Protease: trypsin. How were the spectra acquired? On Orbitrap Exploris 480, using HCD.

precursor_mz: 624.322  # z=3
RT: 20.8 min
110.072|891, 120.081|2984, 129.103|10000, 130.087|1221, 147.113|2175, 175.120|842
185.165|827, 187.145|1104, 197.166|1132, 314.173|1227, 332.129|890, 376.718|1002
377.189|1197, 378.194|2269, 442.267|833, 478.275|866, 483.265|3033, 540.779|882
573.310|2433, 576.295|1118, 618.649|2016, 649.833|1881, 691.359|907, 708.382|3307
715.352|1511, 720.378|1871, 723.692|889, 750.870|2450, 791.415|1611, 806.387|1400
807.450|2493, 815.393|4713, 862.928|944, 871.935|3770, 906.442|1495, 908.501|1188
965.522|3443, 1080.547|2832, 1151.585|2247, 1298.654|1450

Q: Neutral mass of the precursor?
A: Neutral mass: 1869.944 Da; formula: (m/z − 1.00728) × 3.

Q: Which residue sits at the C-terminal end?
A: That is lysine (K).

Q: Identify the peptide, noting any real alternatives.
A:
1. KLEAMFADGTVNRYQK: confident, 99%

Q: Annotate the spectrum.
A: 120.081 imm F; 129.103 y1-H2O; 130.087 y1-NH3; 147.113 y1; 314.173 int(LEA); 332.129 int(EAM); 442.267 b4; 483.265 y8++; 540.779 y9++; 573.310 b5; 576.295 y10++; 618.649 p-NH3+++; 649.833 y11++; 691.359 y5-NH3; 708.382 y5; 715.352 y12++; 720.378 b6; 750.870 y13++; 791.415 b7; 806.387 y14-H2O++; 807.450 y6; 815.393 y14++; 862.928 b15++; 871.935 y15++; 906.442 b8; 908.501 y7; 965.522 y8; 1080.547 y9; 1151.585 y10; 1298.654 y11

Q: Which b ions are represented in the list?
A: b4, b5, b6, b7, b8 and b15.

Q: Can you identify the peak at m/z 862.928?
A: The signal at m/z 862.928 corresponds to b15++, namely the first 15 residues (KLEAMFADGTVNRYQ), charge 2+.